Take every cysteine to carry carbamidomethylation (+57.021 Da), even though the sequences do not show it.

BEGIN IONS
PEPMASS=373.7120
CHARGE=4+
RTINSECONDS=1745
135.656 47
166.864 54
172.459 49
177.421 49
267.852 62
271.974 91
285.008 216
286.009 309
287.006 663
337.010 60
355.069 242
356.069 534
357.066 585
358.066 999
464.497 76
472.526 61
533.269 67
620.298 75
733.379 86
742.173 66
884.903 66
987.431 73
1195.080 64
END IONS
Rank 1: VPQLAIHLSDDRK
Conf.: 90%
Next best: nothing close
Modifications: none
Molecular formula: C65H110N20O20
Monoisotopic mass: 1490.8205 Da
Precursor mass error: -1.1 ppm
Explained intensity: 5%
Taxon: Mycolicibacterium smegmatis
Measured neutral mass: 1490.819 Da
Stretches of unproven order: V1-H7, D10-K13
Assigned peaks: y4 533.27 | y5 620.30 | y6 733.38

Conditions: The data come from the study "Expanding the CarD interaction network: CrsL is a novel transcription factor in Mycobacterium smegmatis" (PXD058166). Sample organism: Mycolicibacterium smegmatis. Experimental condition: material: cells; genotype: ApeB-FLAG; treatment: anhydrotetracycline induction; dose: 10 ng/mL anhydrotetracycline; time: exponential phase (6 h); medium: Middlebrook 7H9 with 0.2% glycerol and 0.05% Tween 80; extract: anti-FLAG immunoprecipitation eluate. The protease used was trypsin. Acquired on Orbitrap Fusion Lumos with HCD.